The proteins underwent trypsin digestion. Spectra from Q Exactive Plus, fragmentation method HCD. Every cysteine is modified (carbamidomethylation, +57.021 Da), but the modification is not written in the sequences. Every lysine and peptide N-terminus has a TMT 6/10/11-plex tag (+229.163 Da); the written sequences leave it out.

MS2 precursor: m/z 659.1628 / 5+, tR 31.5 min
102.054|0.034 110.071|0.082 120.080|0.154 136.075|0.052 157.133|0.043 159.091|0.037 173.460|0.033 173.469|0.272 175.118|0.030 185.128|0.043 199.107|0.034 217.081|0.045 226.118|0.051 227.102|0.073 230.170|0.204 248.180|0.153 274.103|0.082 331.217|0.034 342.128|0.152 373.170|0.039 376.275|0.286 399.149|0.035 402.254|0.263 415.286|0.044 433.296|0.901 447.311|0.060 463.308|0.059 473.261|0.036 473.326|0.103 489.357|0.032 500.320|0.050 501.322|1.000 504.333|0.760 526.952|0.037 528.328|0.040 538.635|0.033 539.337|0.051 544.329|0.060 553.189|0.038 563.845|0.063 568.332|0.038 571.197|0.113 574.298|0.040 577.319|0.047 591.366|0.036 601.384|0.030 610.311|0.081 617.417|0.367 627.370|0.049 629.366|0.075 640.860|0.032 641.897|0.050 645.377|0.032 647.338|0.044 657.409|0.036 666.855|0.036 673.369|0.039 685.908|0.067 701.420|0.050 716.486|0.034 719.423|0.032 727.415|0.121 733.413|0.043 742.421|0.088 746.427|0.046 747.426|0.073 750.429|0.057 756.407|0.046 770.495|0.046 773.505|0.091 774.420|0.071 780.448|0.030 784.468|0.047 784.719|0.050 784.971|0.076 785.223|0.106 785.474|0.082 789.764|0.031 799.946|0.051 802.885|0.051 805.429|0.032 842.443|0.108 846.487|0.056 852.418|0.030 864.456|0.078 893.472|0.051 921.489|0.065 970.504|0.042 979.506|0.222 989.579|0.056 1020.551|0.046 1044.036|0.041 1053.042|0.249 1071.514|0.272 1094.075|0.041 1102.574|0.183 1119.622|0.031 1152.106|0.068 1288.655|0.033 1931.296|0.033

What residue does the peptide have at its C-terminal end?
It is lysine (K).

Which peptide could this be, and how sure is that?
  TAVPEN[Deamidated]GGDIGKETEFVVSEGVLAGK: 99%

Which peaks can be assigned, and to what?
y1 (376.275); y2 (433.296); y3 (504.333); y4 (617.417); y5 (716.486); y6 (773.505); y8 (989.579); b1 (331.217); b2 (402.254); b3 (501.322); b5 (727.415); b6 (842.443); b9 (1071.514); b12++ (799.946); b13++ (864.456); b15++ (979.506); b16++ (1053.042); b17++ (1102.574); b18++ (1152.106); b21++ (1288.655); y2-H2O (415.286); y13-NH3++ (774.420); b15-H2O++ (970.504); b16-H2O++ (1044.036); a3 (473.326); int(LA-CO) (157.133); int(LA) (185.128); int(PE-CO) (199.107); int(SE) (217.081); int(PE) (227.102); int(SEG) (274.103); int(PEN[Deamidated]) (342.128); int(VSEG) (373.170); int(PEN[Deamidated]G) (399.149); int(GKE) (544.329); int(PEN[Deamidated]GGD) (571.197); int(GKET) (645.377); int(IGKE) (657.409); E immonium (102.054); F immonium (120.080); tag ion (230.170)

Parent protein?
Dipeptidyl peptidase 3 (CTHT_0009590, G0S0D1, Chaetomium thermophilum), residues 216 to 241.

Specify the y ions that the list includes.
y1, y2, y3, y4, y5, y6 and y8.

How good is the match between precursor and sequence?
m/z calculated: 659.1644. Resulting error: -2.4 ppm.

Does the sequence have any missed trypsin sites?
The peptide has 1, after K12.